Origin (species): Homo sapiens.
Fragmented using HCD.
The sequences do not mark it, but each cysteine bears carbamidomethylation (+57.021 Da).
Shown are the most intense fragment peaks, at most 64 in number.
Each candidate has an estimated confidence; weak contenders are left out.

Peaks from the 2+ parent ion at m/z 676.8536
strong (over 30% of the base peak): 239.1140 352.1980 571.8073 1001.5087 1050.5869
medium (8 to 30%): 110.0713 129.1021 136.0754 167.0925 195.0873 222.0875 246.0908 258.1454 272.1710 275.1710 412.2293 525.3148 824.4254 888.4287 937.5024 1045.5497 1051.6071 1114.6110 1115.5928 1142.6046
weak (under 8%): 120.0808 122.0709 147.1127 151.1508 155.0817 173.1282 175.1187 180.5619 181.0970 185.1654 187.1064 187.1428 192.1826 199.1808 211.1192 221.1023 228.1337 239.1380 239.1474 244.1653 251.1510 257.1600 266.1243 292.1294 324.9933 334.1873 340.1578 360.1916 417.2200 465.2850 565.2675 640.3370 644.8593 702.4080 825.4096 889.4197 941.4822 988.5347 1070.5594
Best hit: THLITM[+15.9949]DLHQK (50%); THIITM[+15.9949]DLHQK (50%)
The sequence fits with Ile and with Leu.
Precursor neutral mass: 1351.693 Da
What each peak is, taking the likeliest candidate: 239.1140 -> b2; 352.1980 -> b3; 1001.5087 -> y8; 129.1021 -> y1-H2O; 110.0713 -> imm. H; 824.4254 -> y7-CH4SO; 412.2293 -> y3; 888.4287 -> y7; 525.3148 -> y4; 275.1710 -> y2; 258.1454 -> y2-NH3; 266.1243 -> HQ internal; 147.1127 -> y1; 251.1510 -> HL internal; 334.1873 -> b3-H2O; 465.2850 -> b4; 941.4822 -> b8; 257.1600 -> y2-H2O; 640.3370 -> y5; 221.1023 -> b2-H2O; 211.1192 -> a2